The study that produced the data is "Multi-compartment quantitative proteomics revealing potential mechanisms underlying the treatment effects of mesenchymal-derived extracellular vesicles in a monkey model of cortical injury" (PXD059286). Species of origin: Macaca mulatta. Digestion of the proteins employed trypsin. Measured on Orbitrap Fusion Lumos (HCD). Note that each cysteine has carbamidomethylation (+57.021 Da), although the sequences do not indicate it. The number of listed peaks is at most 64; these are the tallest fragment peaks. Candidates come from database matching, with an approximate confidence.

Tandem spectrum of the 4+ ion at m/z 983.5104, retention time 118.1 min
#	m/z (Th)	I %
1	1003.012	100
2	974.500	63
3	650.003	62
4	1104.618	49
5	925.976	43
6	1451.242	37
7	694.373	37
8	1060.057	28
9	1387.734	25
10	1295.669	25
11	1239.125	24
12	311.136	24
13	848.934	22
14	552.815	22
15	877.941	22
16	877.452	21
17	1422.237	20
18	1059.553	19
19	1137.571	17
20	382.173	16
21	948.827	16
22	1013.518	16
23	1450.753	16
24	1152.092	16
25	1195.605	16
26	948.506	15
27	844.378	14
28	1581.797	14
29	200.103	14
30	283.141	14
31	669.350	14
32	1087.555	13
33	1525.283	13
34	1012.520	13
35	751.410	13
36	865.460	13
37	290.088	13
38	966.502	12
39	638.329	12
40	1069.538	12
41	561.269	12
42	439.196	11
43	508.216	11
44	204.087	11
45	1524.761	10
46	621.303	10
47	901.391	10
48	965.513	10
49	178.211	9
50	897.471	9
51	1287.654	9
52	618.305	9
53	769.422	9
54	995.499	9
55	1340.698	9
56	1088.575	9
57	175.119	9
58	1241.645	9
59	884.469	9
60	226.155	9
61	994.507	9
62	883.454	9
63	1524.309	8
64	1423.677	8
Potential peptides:
1. QAGAAGSLLNFGPGVLSSGQLGPPGPPN[+0.9840]APDHAALHPFRR picked at isotope +1 (90%)
Formula: C175H269N53O51; Monoisotopic mass: 3929.0085 Da; Matched intensity: 70%; Cleavages seen: 17 of 39; Residues the ladder does not order: Q1-A2, G3-L9, N10-F11, P13-V15, G19-Q20, P26-N28, A29-D31, H32-R39
Fragment ions: y1 at 175.119, b2 at 200.103, b4-NH3 at 311.136, b5-NH3 at 382.173, b6-NH3 at 439.196, y9^2 at 552.815, PPGPPN[+0.9840] internal at 561.269, b8-H2O at 638.329, y18^3 at 650.003, y12^2 at 694.373, b9-H2O at 751.410, b9 at 769.422, y15^2 at 848.934, b10-H2O at 865.460, y16^2 at 877.452, y17^2 at 925.976, y18^2 at 974.500, y19-NH3^2 at 994.507, y19^2 at 1003.012, b11-H2O at 1012.520, b11-H2O isotope at 1013.518, y20^2 at 1059.553, y20^2 isotope at 1060.057, b12-H2O at 1069.538, b12 at 1087.555, y9 at 1104.618, y22^2 at 1152.092, y23^2 at 1195.605, y24^2 at 1239.125, y25^2 at 1295.669, b15 at 1340.698, y12 at 1387.734, y28^2 at 1422.237, y29^2 at 1450.753, y14-H2O at 1581.797